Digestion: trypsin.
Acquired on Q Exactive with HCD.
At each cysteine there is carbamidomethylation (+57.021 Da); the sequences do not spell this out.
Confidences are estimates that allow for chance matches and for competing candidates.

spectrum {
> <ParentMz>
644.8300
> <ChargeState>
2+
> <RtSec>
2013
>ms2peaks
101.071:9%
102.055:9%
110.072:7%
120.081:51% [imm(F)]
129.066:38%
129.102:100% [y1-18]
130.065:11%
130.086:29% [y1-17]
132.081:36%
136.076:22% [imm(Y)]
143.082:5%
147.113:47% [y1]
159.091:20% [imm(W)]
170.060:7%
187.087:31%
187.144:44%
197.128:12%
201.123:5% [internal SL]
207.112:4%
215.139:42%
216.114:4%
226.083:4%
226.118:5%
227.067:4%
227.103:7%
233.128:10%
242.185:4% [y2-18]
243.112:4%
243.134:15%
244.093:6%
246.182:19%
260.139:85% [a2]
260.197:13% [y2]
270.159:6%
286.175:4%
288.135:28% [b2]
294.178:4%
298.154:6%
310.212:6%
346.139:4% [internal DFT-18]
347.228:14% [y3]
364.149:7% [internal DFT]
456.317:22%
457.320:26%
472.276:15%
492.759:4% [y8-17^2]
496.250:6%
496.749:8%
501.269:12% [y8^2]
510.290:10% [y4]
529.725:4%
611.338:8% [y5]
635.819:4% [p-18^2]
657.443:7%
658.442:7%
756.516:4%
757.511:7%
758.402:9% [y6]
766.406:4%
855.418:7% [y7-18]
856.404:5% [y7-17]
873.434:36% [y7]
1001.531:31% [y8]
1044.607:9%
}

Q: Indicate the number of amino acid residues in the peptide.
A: Residue count: 10.

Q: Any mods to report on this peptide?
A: No.

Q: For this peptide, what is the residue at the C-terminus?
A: K = lysine.

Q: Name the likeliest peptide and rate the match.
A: TWKDFTYSLK
Confidence in the match: firm

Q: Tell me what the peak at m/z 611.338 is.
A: What appears at m/z 611.338 is y5, namely the last 5 residues (TYSLK), charge 1+.